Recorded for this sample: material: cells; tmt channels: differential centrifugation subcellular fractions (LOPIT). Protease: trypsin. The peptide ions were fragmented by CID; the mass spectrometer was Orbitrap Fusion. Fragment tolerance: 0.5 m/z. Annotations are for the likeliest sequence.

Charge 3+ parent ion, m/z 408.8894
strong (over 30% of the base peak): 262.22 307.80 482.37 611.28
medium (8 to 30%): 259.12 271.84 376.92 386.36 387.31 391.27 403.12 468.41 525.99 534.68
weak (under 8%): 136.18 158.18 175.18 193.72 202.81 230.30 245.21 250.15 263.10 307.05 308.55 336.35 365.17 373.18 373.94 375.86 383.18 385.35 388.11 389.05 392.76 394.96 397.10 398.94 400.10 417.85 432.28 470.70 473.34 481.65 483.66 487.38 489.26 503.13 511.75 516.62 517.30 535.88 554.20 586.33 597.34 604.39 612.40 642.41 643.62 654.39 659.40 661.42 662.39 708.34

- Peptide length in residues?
  8 residues in total.

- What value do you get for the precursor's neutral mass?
  Multiplying (m/z − 1.00728) by 3 gives a neutral mass of 1223.646 Da.

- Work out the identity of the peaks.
  175.18 (y1), 262.22 (y2), 391.27 (y3), 611.28 (y5), 386.36 (b1), 307.80 (b3++), 336.35 (b4++), 417.85 (b5++), 482.37 (b6++), 525.99 (b7++), 158.18 (y1-NH3), 245.21 (y2-NH3), 403.12 (p-H2O+++), 136.18 (imm. Y), 612.40 (y5 isotope)

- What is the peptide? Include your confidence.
  [+229.1629]-RLDGYESR
Match confidence: 0.99

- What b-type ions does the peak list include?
  b1, b3, b4, b5, b6 and b7.

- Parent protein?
  Myb-like domain-containing protein (PAPYR_9068, A0ABQ8U989), residues 269 to 276.

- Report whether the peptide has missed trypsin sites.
  n = 1; after R1.

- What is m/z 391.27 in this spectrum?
  Peak m/z 391.27 -> y3: the last 3 residues (ESR), charge 1+.